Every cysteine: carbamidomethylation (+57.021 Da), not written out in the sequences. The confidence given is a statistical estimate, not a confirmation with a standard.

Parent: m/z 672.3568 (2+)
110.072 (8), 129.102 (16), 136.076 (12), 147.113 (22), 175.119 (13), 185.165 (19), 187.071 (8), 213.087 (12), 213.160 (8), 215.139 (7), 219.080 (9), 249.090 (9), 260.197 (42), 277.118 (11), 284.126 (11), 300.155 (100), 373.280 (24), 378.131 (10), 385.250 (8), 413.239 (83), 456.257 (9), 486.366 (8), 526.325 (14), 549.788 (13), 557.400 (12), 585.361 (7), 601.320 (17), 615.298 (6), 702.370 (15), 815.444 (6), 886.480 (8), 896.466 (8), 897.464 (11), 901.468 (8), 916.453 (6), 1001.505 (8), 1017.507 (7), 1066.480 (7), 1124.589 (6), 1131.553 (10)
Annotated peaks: 147.113 -> y1+ | 185.165 -> a2+ | 129.102 -> y1-H2O+ | 1131.553 -> y10+ | 213.160 -> b2+ | 585.361 -> y5+ | 1017.507 -> y9+ | 916.453 -> y8+
Sequence: VLNTDDTPVIEK
How sure: 0.90
Mods: none
Molecular formula: C58H98N14O22
Precursor error: +0.8 ppm
Explained intensity: 16%
Measured neutral mass: 1342.699 Da

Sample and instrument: Cleaved with trypsin. Ions fragmented via HCD.